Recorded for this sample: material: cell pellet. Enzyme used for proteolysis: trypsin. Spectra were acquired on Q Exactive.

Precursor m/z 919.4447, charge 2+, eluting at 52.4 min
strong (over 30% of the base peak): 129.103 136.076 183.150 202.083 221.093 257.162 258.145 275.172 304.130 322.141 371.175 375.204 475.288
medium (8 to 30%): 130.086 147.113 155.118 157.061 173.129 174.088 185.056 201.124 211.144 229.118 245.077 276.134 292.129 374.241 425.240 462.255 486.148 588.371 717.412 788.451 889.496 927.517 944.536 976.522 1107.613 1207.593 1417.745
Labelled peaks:
  129.103 y1-18
  130.086 y1-17
  136.076 Y immonium
  147.113 y1
  173.129 internal-TV-28
  174.088 a2
  185.056 b2-17
  201.124 internal-TV
  202.083 b2
  229.118 internal-DL
  245.077 internal-DE
  257.162 y2-18
  258.145 y2-17
  275.172 y2
  292.129 internal-YQ
  374.241 y3
  475.288 y4
  486.148 b5-17
  588.371 y5
  717.412 y6
  927.517 y8-17
  944.536 y8
  1107.613 y9
Match: NSGDEDLYQVEITVQK
ID confidence: confident, 99%
Modified residues: none; Chemical formula: C78H124N20O31; Calculated mass: 1836.8741 Da; Precursor error: +0.4 ppm; Explained intensity: 54%; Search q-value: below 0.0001; Precursor neutral mass: 1836.875 Da; Residues whose order the peaks leave open: N1-S2, G3-L7, Q9-V10